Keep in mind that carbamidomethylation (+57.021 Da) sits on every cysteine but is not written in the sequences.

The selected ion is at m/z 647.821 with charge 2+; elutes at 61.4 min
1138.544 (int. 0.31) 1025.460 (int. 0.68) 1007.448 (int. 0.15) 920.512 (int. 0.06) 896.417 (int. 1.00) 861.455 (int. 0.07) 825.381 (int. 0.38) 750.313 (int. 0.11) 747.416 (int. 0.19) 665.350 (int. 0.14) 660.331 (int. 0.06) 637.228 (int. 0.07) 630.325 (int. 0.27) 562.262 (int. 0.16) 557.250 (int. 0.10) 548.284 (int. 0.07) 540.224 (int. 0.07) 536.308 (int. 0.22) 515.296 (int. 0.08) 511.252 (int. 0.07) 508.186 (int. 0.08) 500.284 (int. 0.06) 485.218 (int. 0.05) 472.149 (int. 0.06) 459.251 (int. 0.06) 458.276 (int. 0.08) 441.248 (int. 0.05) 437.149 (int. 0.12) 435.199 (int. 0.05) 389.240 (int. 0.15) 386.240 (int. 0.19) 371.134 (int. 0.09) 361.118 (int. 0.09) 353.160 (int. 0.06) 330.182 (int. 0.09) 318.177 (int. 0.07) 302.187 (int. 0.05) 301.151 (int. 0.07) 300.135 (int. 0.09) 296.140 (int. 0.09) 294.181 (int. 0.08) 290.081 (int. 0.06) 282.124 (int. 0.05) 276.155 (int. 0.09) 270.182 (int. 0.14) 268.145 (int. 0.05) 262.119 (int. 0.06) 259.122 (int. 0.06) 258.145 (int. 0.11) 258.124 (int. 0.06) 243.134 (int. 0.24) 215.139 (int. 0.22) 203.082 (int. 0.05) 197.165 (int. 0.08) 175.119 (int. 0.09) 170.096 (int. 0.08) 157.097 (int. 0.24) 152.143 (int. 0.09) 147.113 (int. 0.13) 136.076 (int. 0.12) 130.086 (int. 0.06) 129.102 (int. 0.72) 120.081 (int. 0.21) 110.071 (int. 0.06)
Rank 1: GVLEACEFLEK (confidence 99%)
PTMs: only the fixed ones | Intensity explained: 61%
Annotated peaks:
1138.544 (int. 0.31)(y9) 1025.460 (int. 0.68)(y8) 1007.448 (int. 0.15)(y8-H2O) 920.512 (int. 0.06)(none) 896.417 (int. 1.00)(y7) 861.455 (int. 0.07)(none) 825.381 (int. 0.38)(y6) 750.313 (int. 0.11)(none) 747.416 (int. 0.19)(none) 665.350 (int. 0.14)(y5) 660.331 (int. 0.06)(none) 637.228 (int. 0.07)(none) 630.325 (int. 0.27)(none) 562.262 (int. 0.16)(none) 557.250 (int. 0.10)(none) 548.284 (int. 0.07)(none) 540.224 (int. 0.07)(none) 536.308 (int. 0.22)(y4) 515.296 (int. 0.08)(none) 511.252 (int. 0.07)(none) 508.186 (int. 0.08)(int(ACEF)) 500.284 (int. 0.06)(none) 485.218 (int. 0.05)(none) 472.149 (int. 0.06)(none) 459.251 (int. 0.06)(none) 458.276 (int. 0.08)(none) 441.248 (int. 0.05)(none) 437.149 (int. 0.12)(int(CEF)) 435.199 (int. 0.05)(none) 389.240 (int. 0.15)(y3) 386.240 (int. 0.19)(none) 371.134 (int. 0.09)(none) 361.118 (int. 0.09)(int(EAC)) 353.160 (int. 0.06)(none) 330.182 (int. 0.09)(none) 318.177 (int. 0.07)(none) 302.187 (int. 0.05)(none) 301.151 (int. 0.07)(none) 300.135 (int. 0.09)(none) 296.140 (int. 0.09)(none) 294.181 (int. 0.08)(none) 290.081 (int. 0.06)(int(CE)) 282.124 (int. 0.05)(none) 276.155 (int. 0.09)(y2) 270.182 (int. 0.14)(b3) 268.145 (int. 0.05)(none) 262.119 (int. 0.06)(none) 259.122 (int. 0.06)(none) 258.145 (int. 0.11)(y2-H2O) 258.124 (int. 0.06)(none) 243.134 (int. 0.24)(int(LE)) 215.139 (int. 0.22)(int(LE-CO)) 203.082 (int. 0.05)(none) 197.165 (int. 0.08)(none) 175.119 (int. 0.09)(none) 170.096 (int. 0.08)(none) 157.097 (int. 0.24)(b2) 152.143 (int. 0.09)(none) 147.113 (int. 0.13)(y1) 136.076 (int. 0.12)(none) 130.086 (int. 0.06)(y1-NH3) 129.102 (int. 0.72)(a2) 120.081 (int. 0.21)(imm. F) 110.071 (int. 0.06)(none)

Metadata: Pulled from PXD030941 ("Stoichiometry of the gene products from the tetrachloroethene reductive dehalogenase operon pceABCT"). Proteolysis was carried out with trypsin. The instrument in this experiment was Orbitrap Exploris 480.